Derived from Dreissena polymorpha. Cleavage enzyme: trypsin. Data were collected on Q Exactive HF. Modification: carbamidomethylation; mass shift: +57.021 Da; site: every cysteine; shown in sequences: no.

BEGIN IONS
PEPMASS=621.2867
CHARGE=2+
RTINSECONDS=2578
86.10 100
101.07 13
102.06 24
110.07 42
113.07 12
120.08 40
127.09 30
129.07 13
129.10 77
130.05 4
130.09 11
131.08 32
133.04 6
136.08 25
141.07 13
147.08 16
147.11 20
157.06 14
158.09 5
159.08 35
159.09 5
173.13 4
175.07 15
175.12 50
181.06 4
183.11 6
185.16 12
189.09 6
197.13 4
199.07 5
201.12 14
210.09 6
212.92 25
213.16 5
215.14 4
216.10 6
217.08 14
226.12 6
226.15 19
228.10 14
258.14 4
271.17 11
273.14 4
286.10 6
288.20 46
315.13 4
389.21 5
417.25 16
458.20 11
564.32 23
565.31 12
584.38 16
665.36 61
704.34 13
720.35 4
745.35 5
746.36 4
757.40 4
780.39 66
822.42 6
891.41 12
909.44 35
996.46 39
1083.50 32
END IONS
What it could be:
  ASSSEDTFELR (confident, 99%)
Modified residues: none; Chemical formula: C51H80N14O22; Calculated monoisotopic mass: 1240.5572 Da; Precursor error: +1.4 ppm; Cleavages seen: 9 of 10; Protein: Uncharacterized protein (DPMN_025763, A0A9D4LS31); Protein positions: 509-519; Protein's organism: Dreissena polymorpha
Peak annotations: 86.10 (imm(L/I)) | 780.39 (y6) | 665.36 (y5) | 175.12 (y1) | 288.20 (y2) | 120.08 (imm(F)) | 996.46 (y8) | 909.44 (y7) | 159.08 (b2) | 1083.50 (y9) | 131.08 (a2) | 102.06 (imm(E)) | 564.32 (y4) | 147.08 (SS-CO internal) | 417.25 (y3) | 175.07 (SS internal) | 228.10 (b3-H2O) | 157.06 (SS-H2O internal) | 217.08 (SE internal) | 141.07 (b2-H2O) | 271.17 (y2-NH3) | 189.09 (SE-CO internal) | 158.09 (y1-NH3) | 199.07 (SE-H2O internal) | 315.13 (b4-H2O)